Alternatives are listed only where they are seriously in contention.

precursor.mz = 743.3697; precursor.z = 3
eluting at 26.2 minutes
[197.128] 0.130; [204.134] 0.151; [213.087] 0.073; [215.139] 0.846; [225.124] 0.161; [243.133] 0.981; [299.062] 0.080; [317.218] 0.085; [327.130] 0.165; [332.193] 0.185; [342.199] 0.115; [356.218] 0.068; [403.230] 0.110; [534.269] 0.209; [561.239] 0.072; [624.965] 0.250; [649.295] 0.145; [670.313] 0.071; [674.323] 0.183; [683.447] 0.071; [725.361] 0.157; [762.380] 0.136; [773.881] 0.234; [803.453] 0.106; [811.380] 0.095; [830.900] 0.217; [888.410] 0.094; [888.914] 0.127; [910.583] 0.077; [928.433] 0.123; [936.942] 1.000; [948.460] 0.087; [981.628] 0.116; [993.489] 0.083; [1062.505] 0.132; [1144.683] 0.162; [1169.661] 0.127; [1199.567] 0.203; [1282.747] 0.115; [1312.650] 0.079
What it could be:
1) ELIPDNPHLHNWLDMAGQK	confident
PTMs: none
Elemental formula: C99H150N28O29S
Calculated monoisotopic mass: 2227.0844 Da
Matched intensity: 80%
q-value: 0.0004
Residues the ladder does not order: E1-L2, G17-K19
Fragment annotation: y3 at 332.193 | y4 at 403.230 | y5 at 534.269 | y6 at 649.295 | y7 at 762.380 | y8 at 948.460 | y9 at 1062.505 | y10 at 1199.567 | y11 at 1312.650 | y12++ at 725.361 | y13++ at 773.881 | y14++ at 830.900 | y15++ at 888.410 | y16++ at 936.942 | y16+++ at 624.965 | y17++ at 993.489 | b2 at 243.133 | b3 at 356.218 | y16-NH3++ at 928.433 | b2-H2O at 225.124 | a2 at 215.139 | int PD at 213.087 | int PDN at 327.130 | int PDNPH at 561.239 | int PDNPHL at 674.323 | y15++ isotope at 888.914

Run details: The material is from Caulobacter vibrioides NA1000. Sample details: strain: NA1000; material: cells; genotype: wild type; time: exponential phase; medium: PYE; extract: SCX fraction, IMAC phosphopeptide enrichment. Digestion enzyme: trypsin. Fragmentation by HCD; spectra measured on Q Exactive.